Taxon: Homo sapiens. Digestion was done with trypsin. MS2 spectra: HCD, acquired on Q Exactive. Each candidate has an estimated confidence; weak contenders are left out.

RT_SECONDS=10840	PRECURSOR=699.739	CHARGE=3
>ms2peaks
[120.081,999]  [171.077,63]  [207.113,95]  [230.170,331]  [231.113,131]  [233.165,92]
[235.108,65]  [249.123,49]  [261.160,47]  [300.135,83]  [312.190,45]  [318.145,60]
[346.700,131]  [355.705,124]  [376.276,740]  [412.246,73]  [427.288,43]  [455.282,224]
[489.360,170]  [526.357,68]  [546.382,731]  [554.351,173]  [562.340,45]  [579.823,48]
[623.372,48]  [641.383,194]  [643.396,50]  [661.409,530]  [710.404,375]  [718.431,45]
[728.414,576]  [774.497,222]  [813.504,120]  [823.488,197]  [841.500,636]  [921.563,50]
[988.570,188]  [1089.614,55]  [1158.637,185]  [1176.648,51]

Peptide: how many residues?
Length: 15 residues.

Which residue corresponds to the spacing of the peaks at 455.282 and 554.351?
Measured gap 99.069 versus residue mass 99.068: a match to valine (V).

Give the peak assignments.
376.28 y1, 489.36 y2, 546.38 y3, 661.41 y4, 774.50 y5, 921.56 y6, 455.28 b2, 554.35 b3, 641.38 b4, 728.41 b5, 841.50 b6, 988.57 b7, 1089.61 b8, 1176.65 b9, 643.40 y4-H2O, 623.37 b4-H2O, 710.40 b5-H2O, 823.49 b6-H2O, 1158.64 b9-H2O, 427.29 a2, 526.36 a3, 813.50 a6, 207.11 internal SF-CO, 231.11 internal FT-H2O, 233.17 internal IF-CO, 235.11 internal SF, 249.12 internal FT, 261.16 internal IF, 120.08 immonium F, 230.17 whole tag

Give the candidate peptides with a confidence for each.
(tmt)-PQVSSIFTSFLDGLK(tmt) (confident, 99%)

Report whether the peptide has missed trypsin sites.
Zero missed sites.

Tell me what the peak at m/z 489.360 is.
For m/z 489.360, the assignment is y2: the last 2 residues (LK), charge 1+.

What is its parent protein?
Alkyldihydroxyacetonephosphate synthase, peroxisomal (AGPS, O00116), residues 434 to 448.

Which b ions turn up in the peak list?
b2, b3, b4, b5, b6, b7, b8 and b9.